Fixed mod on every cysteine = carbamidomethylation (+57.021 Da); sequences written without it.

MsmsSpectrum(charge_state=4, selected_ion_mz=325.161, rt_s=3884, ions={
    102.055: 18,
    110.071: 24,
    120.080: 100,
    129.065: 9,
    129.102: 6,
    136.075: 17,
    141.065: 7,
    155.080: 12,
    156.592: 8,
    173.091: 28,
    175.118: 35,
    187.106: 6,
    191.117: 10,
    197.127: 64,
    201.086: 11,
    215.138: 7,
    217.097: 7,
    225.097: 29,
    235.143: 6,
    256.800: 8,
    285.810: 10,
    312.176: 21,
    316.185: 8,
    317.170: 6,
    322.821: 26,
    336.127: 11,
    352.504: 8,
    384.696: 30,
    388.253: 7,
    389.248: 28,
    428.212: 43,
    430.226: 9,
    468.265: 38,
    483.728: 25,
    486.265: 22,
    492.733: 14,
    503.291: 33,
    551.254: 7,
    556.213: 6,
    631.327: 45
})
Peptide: ELAESHYGVHR - 0.99
Modifications: none; Molecular formula: C56H84N18O18; Share of listed intensity explained: 52%; Bonds covered: 8 of 10; Order not shown by the fragments: E1-L2, G8-V9
Peak identities:
m/z 175.118: y1
m/z 312.176: y2
m/z 156.592: y2++
m/z 468.265: y4
m/z 631.327: y5
m/z 384.696: y6++
m/z 256.800: y6+++
m/z 428.212: y7++
m/z 285.810: y7+++
m/z 492.733: y8++
m/z 352.504: y9+++
m/z 483.728: y8-H2O++
m/z 102.055: a1
m/z 215.138: a2
m/z 173.091: AE-CO internal
m/z 201.086: AE internal
m/z 225.097: SH internal
m/z 110.071: immonium H
m/z 136.075: immonium Y

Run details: The proteins had been digested by trypsin. The instrument was Q Exactive, and the fragmentation method was HCD.